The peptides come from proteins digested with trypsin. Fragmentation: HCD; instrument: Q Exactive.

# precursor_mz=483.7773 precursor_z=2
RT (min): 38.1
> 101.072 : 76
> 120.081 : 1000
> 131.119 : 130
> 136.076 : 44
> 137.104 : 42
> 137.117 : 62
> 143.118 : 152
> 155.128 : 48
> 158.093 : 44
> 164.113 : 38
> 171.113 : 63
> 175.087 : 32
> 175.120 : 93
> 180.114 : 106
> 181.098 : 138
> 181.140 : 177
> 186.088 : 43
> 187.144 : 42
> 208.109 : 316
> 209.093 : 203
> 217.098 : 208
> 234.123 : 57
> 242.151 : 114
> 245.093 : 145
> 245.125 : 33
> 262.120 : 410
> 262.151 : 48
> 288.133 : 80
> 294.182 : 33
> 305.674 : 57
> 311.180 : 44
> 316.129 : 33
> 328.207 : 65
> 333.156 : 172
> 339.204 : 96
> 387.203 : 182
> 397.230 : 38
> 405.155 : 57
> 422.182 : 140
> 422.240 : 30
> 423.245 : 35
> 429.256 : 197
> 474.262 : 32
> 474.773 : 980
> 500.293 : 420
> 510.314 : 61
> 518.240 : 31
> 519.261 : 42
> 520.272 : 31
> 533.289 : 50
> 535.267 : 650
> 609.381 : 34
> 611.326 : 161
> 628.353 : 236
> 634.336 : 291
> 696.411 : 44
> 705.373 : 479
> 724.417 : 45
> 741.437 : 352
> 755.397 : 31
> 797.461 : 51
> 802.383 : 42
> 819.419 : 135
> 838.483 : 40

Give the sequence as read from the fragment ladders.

Since the precursor at m/z 483.7773 has charge 2+, its neutral mass is 965.540 Da.

Stepping through the y ions from the C-terminus, beginning from water plus a proton (19.018):
y1 181.140: +162.122 = R(+6.02)
y2 328.207: +147.067 = F
y3 429.256: +101.049 = T
y4 500.293: +71.037 = A
y5 628.353: +128.060 = Q
y6 741.437: +113.084 = L/I
y7 838.483: +97.046 = P
From the end of the y ladder to the whole peptide (MH+): 128.06 = Q

Peptide: QPLQATFR[Label:13C(6)] | calculated mass: 965.539 Da. Note that the steps do not separate L from I.

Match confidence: 0.99
Identified fragments: 181.140 -> y1, 328.207 -> y2, 429.256 -> y3, 500.293 -> y4, 628.353 -> y5, 741.437 -> y6, 838.483 -> y7, 339.204 -> b3, 164.113 -> y1-NH3, 311.180 -> y2-NH3, 611.326 -> y5-NH3, 305.674 -> y5-H2O++, 724.417 -> y6-NH3, 208.109 -> b2-H2O, 209.093 -> b2-NH3, 101.072 -> a1, 474.773 -> precursor-H2O++, 242.151 -> int. LQ, 120.081 -> F immonium